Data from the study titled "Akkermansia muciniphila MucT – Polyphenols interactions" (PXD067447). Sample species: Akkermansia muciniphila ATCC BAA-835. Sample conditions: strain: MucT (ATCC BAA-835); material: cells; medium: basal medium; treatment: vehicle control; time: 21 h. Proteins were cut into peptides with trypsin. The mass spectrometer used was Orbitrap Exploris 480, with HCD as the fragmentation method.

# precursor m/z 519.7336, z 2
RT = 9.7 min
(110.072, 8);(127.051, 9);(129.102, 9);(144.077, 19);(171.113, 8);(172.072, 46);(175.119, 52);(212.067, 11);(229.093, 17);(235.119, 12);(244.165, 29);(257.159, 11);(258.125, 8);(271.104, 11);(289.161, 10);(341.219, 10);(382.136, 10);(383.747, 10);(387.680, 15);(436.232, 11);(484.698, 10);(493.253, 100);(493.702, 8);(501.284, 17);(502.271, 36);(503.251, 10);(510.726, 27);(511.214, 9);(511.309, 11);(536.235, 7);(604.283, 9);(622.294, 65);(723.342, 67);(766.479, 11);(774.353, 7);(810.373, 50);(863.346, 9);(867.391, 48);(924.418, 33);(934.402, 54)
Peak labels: {"144.08": "a2", "172.07": "b2", "175.12": "y1", "212.07": "b3-NH3", "229.09": "b3", "289.16": "y2", "436.23": "y3", "493.25": "y4", "510.73": "precursor-H2O^2+", "511.21": "precursor-NH3^2+", "604.28": "y5-H2O", "622.29": "y5", "723.34": "y6", "810.37": "y7", "867.39": "y8", "924.42": "y9"}
Hits:
#1 NGGSTEGFNR - 99%
Formula: C41H63N15O17; Theoretical neutral mass: 1037.4526 Da; Explained intensity: 64%; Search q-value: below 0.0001; Protein: Beta-galactosidase (Amuc_1686, B2UM60); Organism: Akkermansia muciniphila; Neutral mass: 1037.453 Da